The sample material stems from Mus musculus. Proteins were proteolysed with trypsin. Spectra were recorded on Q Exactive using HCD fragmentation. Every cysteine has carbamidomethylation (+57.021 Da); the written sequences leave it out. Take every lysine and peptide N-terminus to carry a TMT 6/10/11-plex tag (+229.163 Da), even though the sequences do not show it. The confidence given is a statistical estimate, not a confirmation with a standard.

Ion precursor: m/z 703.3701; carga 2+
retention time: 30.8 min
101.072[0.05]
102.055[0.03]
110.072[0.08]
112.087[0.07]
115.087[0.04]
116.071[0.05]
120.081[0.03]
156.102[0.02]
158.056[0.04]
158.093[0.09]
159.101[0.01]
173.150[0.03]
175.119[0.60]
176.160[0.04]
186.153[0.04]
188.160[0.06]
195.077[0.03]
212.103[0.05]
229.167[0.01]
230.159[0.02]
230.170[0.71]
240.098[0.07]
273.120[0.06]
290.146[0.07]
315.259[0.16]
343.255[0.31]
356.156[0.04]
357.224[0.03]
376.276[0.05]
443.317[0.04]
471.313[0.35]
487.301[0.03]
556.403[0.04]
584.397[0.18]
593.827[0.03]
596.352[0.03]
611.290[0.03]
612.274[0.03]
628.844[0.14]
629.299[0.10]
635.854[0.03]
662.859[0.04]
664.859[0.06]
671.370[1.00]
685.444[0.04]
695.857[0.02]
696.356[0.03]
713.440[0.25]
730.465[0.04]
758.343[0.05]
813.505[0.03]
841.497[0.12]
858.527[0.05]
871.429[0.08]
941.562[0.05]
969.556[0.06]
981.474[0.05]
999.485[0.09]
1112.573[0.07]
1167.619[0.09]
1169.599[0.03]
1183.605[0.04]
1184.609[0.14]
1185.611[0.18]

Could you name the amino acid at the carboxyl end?
The residue is arginine (R).

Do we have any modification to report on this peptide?
The answer is yes: oxidation on M7.

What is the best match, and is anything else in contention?
1. LQLEQQM[+15.9949]DR, probability 0.99

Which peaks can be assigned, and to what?
p-CH4SO²⁺: 671.370
cleaved tag: 230.170
y1: 175.119
b2: 471.313
b1: 343.255
b4: 713.440
b3: 584.397
a1: 315.259
b5: 841.497
y5-CH4SO: 629.299
y8-CH4SO: 999.485
y1-NH3: 158.093
b8-CH4SO: 1167.619
y7-CH4SO: 871.429
Imm-R-NH3: 112.087
y2: 290.146
y2-NH3: 273.120
b6: 969.556
y6-CH4SO: 758.343
a6: 941.562
Imm-Q: 101.072
a3: 556.403
a4: 685.444
a2: 443.317
a5: 813.505
Imm-E: 102.055

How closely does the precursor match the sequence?
Theory gives m/z 703.3690; the error is then +1.6 ppm.

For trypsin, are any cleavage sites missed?
None.

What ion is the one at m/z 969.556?
It is b6 at m/z 969.556: the first 6 residues (LQLEQQ), charge 1+.

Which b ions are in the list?
b1, b2, b3, b4, b5 and b6.